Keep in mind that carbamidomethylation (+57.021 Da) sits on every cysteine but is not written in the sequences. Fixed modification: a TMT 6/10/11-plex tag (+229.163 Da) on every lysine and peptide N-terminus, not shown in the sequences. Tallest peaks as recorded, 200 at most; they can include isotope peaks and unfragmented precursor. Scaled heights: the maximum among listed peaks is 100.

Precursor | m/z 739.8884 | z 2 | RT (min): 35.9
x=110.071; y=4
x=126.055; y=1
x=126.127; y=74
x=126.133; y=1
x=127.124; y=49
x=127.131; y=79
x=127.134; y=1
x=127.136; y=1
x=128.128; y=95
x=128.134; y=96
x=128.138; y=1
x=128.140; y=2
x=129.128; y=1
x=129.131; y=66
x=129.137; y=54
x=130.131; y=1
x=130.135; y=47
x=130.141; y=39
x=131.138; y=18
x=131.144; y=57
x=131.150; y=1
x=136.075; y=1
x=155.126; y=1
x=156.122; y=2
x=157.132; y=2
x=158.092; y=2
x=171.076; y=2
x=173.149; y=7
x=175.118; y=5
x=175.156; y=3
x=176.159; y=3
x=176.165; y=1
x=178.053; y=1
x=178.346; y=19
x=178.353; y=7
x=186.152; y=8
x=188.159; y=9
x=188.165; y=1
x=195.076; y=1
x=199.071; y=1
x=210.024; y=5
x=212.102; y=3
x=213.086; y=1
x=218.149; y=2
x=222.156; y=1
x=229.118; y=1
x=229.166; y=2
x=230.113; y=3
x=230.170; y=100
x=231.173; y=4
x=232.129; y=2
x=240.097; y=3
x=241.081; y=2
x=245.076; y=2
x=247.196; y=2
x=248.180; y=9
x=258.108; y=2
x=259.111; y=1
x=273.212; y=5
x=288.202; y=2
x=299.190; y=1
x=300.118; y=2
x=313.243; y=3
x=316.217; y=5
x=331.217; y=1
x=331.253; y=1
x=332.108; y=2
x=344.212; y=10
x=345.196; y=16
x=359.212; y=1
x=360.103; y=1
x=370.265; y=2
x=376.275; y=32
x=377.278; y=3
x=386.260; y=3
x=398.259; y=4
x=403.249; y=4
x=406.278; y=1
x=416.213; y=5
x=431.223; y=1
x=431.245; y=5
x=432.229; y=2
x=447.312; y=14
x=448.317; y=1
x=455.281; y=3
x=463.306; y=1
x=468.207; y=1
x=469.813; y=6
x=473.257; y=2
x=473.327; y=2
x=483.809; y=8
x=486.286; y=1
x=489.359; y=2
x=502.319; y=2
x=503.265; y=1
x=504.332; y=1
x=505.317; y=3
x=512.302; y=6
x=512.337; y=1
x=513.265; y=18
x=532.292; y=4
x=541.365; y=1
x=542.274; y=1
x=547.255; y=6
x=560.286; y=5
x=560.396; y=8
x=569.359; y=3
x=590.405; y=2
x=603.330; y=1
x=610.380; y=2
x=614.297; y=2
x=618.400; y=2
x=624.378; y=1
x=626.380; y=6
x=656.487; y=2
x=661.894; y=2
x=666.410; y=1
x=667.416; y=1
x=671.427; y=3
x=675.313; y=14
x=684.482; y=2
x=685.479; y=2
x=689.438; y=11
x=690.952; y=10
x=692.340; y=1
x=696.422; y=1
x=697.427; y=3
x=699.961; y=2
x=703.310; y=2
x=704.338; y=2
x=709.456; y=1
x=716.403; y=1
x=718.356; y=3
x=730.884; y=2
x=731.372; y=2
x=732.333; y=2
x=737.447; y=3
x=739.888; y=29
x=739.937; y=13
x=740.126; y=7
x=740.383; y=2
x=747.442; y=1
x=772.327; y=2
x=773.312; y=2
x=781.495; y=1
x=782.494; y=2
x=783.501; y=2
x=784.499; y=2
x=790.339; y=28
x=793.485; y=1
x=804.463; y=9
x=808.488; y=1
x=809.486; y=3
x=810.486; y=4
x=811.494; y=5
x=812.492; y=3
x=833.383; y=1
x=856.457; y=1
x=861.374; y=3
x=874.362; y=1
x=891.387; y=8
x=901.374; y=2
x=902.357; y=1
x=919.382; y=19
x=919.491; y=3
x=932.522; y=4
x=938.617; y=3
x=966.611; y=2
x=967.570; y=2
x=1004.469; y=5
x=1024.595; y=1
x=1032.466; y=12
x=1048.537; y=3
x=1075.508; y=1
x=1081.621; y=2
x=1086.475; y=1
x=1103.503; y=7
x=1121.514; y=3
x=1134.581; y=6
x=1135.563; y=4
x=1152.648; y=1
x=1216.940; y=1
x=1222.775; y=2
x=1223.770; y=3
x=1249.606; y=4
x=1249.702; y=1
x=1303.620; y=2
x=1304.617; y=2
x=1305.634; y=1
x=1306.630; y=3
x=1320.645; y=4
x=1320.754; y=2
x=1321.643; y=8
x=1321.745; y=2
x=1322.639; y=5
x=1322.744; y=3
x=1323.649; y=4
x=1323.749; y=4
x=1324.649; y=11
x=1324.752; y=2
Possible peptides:
#1 NSEDDELAK: confident, 99%
Precursor mass error: -2.9 ppm | Intensity explained: 70% | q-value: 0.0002 | From protein: Remodeling and spacing factor 1 (RSF1, Q96T23) | Residues: 1257-1265 | Precursor neutral mass: 1477.762 Da
Assigned peaks: 230.170 [cleaved tag], 128.134 [reporter ion], 128.128 [reporter ion], 127.131 [reporter ion], 126.127 [reporter ion], 129.131 [reporter ion], 131.144 [reporter ion], 129.137 [reporter ion], 127.124 [reporter ion], 130.135 [reporter ion], 130.141 [reporter ion], 376.275 [y1], 739.888 [prec^2], 790.339 [b5], 919.382 [b6], 131.138 [reporter ion], 447.312 [y2], 675.313 [b4], 1032.466 [b7], 689.438 [y4], 344.212 [b1], 804.463 [y5], 891.387 [a6], 560.396 [y3], 1103.503 [b8], 560.286 [b3], 431.245 [b2], 316.217 [a1], 1004.469 [a7], 403.249 [a2], 231.173 [cleaved tag 13C], 532.292 [a3], 1135.563 [y8], 919.491 [y6], 377.278 [y1 13C], 1048.537 [y7], 671.427 [y4-H2O], 773.312 [b5-NH3], 730.884 [prec-H2O^2], 901.374 [b6-H2O], 740.383 [prec^2 13C], 128.140 [reporter ion], 731.372 [prec-NH3^2], 332.108 [SED internal], 772.327 [b5-H2O], 127.136 [reporter ion], 1075.508 [a8], 902.357 [b6-NH3], 130.131 [reporter ion], 360.103 [EDD internal], 128.138 [reporter ion], 1086.475 [b8-NH3], 126.133 [reporter ion], 131.150 [reporter ion], 542.274 [b3-H2O], 127.134 [reporter ion], 129.128 [reporter ion], 448.317 [y2 13C]

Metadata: The study covers Homo sapiens and Mus musculus. Digestion protease: trypsin. Spectra from LTQ Orbitrap, fragmentation method HCD.